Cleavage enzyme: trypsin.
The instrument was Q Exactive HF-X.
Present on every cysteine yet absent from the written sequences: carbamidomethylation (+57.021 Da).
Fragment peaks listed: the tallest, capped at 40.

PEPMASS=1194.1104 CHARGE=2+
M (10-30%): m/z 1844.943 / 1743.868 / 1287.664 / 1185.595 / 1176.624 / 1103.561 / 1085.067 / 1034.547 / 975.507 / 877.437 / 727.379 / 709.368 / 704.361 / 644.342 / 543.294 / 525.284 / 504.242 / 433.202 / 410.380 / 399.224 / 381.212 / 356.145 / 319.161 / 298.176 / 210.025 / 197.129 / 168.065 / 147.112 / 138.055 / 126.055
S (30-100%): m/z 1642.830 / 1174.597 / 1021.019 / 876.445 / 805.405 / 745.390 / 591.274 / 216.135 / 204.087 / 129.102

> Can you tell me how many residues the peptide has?
Peptide length = 23 residues.

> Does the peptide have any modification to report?
Negative.

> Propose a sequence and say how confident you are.
MSKPVTTPEEIAQVATISANGDK (almost certain, 99%)

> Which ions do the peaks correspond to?
y1 +K (147.112), y3 +GD (319.161), y4 +N (433.202), y5 +A (504.242), y6 +S (591.274), y7 +I (704.361), y8 +T (805.405), y9 +A (876.445), y10 +V (975.507), y11 +Q (1103.561), y12 +A (1174.597), y16 (1642.830), y17 +T (1743.868), y18 +T (1844.943), y20++ +PV (1021.019), y21++ +K (1085.067), b5 (543.294), b6 +T (644.342), b7 +T (745.390), y1-H2O (129.102), b5-H2O (525.284), b7-H2O (727.379), precursor-NH3++ (1185.595), internal PV (197.129), internal SK (216.135), internal PVT (298.176), internal PEE (356.145), internal PVTT (399.224)

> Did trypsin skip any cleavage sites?
No missed sites.

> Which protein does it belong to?
Heat shock protein 60 (DPMN_062056, A0A9D4HIY9, Dreissena polymorpha), residues 163 to 185.

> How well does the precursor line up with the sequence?
The deviation from the calculated m/z of 1194.1098 is +0.5 ppm.

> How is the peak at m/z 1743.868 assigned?
The ion at m/z 1743.868 is y17, corresponding to the last 17 residues (TPEEIAQVATISANGDK), charge 1+.